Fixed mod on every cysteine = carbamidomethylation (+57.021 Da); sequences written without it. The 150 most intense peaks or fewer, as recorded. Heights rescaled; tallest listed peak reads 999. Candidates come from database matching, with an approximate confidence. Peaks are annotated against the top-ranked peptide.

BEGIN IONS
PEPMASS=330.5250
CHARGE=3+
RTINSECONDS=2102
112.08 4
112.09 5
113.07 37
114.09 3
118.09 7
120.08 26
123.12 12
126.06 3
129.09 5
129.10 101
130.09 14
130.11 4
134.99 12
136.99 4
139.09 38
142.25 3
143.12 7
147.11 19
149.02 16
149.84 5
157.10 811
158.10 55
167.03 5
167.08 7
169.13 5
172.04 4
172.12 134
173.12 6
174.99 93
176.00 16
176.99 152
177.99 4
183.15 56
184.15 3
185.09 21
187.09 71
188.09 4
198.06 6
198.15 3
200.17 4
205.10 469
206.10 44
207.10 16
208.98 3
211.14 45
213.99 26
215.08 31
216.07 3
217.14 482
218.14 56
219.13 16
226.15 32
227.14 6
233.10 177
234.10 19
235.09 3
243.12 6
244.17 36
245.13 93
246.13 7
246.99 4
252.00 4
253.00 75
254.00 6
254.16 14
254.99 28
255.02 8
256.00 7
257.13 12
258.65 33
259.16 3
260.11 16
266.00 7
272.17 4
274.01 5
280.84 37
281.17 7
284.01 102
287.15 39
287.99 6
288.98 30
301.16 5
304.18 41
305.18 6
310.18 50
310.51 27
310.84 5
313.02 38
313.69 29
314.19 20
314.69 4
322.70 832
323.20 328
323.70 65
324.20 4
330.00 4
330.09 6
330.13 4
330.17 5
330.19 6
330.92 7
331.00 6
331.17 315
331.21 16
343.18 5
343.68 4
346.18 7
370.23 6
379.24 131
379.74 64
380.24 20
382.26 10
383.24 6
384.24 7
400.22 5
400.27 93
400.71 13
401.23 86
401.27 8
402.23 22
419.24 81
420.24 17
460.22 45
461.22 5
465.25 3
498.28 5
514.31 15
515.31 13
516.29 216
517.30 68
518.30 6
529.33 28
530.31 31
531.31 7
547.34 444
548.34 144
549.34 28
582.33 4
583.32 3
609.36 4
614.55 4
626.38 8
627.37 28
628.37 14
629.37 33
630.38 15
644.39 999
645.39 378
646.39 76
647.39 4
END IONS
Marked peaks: 147.11 y1 +K, 244.17 y2 +P, 400.27 y3 +R, 547.34 y4 +F, 644.39 y5 +P, 322.70 y5^2, 379.24 y6^2 +I, 233.10 b2 +TM, 346.18 b3 +I, 129.10 y1-H2O, 130.09 y1-NH3, 226.15 y2-H2O, 227.14 y2-NH3, 383.24 y3-NH3, 529.33 y4-H2O, 314.19 y5-NH3^2, 215.08 b2-H2O, 205.10 a2, 183.15 int(IP-CO), 211.14 int(IP), 217.14 int(MI-CO), 245.13 int(MI), 254.16 int(RP), 304.18 int(FR), 401.23 int(PFR), 498.28 int(PFRP), 514.31 int(IPFR), 112.09 imm. R-NH3, 120.08 imm. F, 130.11 y1-H2O M+1, 184.15 int(IP-CO) M+1, 206.10 a2 M+1, 218.14 int(MI-CO) M+1, 234.10 b2 M+1, 246.13 int(MI) M+1, 305.18 int(FR) M+1, 314.69 y5-NH3^2 M+1, 323.20 y5^2 M+1, 323.70 y5^2 M+2, 324.20 y5^2 M+3, 379.74 y6^2 M+1, 380.24 y6^2 M+2, 401.27 y3 M+1, 402.23 int(PFR) M+1, 548.34 y4 M+1, 549.34 y4 M+2, 645.39 y5 M+1, 646.39 y5 M+2, 647.39 y5 M+3
Leading candidate: TMIPFRPK (confidence 99%)
Matched intensity: 63% | Residues the ladder does not order: T1-M2

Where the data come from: The material is from Homo sapiens. The digestion used trypsin. Fragmentation type: HCD.